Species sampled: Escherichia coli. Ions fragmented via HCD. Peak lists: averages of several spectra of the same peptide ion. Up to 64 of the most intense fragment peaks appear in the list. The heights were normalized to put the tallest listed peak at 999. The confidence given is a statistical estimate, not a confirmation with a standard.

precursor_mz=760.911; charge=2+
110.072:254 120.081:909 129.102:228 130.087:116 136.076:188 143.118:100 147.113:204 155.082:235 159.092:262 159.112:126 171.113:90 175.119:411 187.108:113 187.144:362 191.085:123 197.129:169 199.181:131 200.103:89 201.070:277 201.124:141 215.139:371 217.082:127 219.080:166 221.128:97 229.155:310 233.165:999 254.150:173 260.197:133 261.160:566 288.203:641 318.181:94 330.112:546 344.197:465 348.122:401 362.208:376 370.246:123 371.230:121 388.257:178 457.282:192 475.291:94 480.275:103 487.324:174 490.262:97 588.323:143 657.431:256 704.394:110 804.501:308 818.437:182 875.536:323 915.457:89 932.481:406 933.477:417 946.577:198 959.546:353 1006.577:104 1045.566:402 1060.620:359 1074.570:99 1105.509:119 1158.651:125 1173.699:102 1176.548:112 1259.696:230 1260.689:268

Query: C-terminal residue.
It is lysine (K).

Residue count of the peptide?
14 residues.

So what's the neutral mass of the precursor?
Multiplying (m/z − 1.00728) by 2 gives a neutral mass of 1519.807 Da.

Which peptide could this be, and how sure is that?
MSEINAAFGLVQLK
ID confidence: 99%

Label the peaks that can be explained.
120.081 is immonium F; 330.112 is b3-H2O; 348.122 is b3; 1060.620 is y10; 875.536 is y8; 804.501 is y7; 201.070 is b2-H2O; 657.431 is y6; 129.102 is y1-H2O; 147.113 is y1; 946.577 is y9; 388.257 is y3; 487.324 is y4; 219.080 is b2; 260.197 is y2; 191.085 is a2; 370.246 is y3-H2O; 371.230 is y3-NH3; 130.087 is y1-NH3; 1173.699 is y11; 318.181 is int(FGL)

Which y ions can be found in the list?
y1, y2, y3, y4, y6, y7, y8, y9, y10 and y11.

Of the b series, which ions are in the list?
b2 and b3.

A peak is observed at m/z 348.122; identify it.
m/z 348.122 is assigned as b3, that is, the first 3 residues (MSE), charge 1+.